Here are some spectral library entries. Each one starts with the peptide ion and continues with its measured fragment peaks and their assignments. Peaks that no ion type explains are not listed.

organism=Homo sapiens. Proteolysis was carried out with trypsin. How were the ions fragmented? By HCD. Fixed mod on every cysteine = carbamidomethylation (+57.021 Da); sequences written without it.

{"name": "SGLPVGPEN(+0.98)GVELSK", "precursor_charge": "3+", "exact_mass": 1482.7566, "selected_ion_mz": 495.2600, "moz": [129.10, 130.09, 147.11, 234.15, 254.15, 258.15, 284.13, 286.14, 342.13, 347.23, 355.20, 399.15, 426.27, 454.27, 458.26, 476.28, 483.29, 487.25, 493.28, 511.29, 575.34, 595.27, 632.36, 747.39, 858.41, 876.43, 1030.51], "ab": [1000, 380, 611, 640, 274, 355, 268, 151, 137, 289, 143, 335, 242, 129, 453, 374, 316, 111, 122, 157, 128, 124, 760, 556, 164, 104, 292], "ann": ["y1-H2O", "y1-NH3", "y1", "y2", "internal PVG", "b3", "internal GPE", "internal GVE", "internal PEN(+0.98)", "y3", "b4", "internal GPEN(+0.98)", "a5", "b5", "y4-H2O", "y4", "a6", "y9^2", "b6-H2O", "b6", "y5", "internal PVGPEN(+0.98)", "y6", "y7", "y8-H2O", "y8", "y10"]}
P(correct): 0.99

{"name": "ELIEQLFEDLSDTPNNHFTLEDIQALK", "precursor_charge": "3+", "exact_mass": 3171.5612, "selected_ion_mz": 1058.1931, "moz": [225.12, 240.10, 242.15, 243.13, 258.11, 260.20, 338.21, 356.22, 371.19, 459.29, 467.25, 484.28, 485.26, 572.37, 708.39, 820.42, 870.95, 971.98, 1028.52, 1086.04, 1150.55, 1177.65, 1224.08, 1280.63, 1281.13, 1409.19, 1639.83, 1640.83], "ab": [136, 115, 116, 1000, 135, 81, 155, 132, 410, 122, 121, 133, 89, 123, 290, 300, 349, 89, 128, 118, 270, 146, 536, 164, 411, 141, 148, 167], "ann": ["b2-H2O", "internal EQ-H2O", "internal QL", "b2", "internal EQ", "y2", "b3-H2O", "b3", "internal IEQ", "y4", "b4-H2O", "internal LIEQ", "b4", "y5", "b6-H2O", "y14^2", "y15^2", "y17^2", "y18^2", "y19^2", "y20^2", "y10", "y21^2", "y22^2", "y22^2 M+1", "y24^2", "y14", "y14 M+1"]}
P(correct): 0.99

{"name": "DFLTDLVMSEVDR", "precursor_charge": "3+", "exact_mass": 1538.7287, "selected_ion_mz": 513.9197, "moz": [120.08, 158.09, 175.12, 187.14, 197.13, 201.12, 215.14, 217.08, 229.12, 235.11, 263.10, 312.15, 330.17, 376.19, 389.22, 518.26, 587.28, 592.26, 605.29, 687.33, 705.35, 736.33, 835.39], "ab": [1000, 105, 438, 259, 114, 263, 232, 150, 109, 697, 365, 119, 268, 125, 229, 187, 56, 107, 684, 63, 148, 638, 110], "ann": ["F immonium", "y1-NH3", "y1", "internal LT-CO", "internal LT-H2O", "internal DL-CO", "internal LT", "internal TD", "internal DL", "a2", "b2", "internal LTD-H2O", "internal LTD", "b3", "y3", "y4", "y5-H2O", "b5", "y5", "b6-H2O", "b6", "y6", "y7"]}
P(correct): 0.99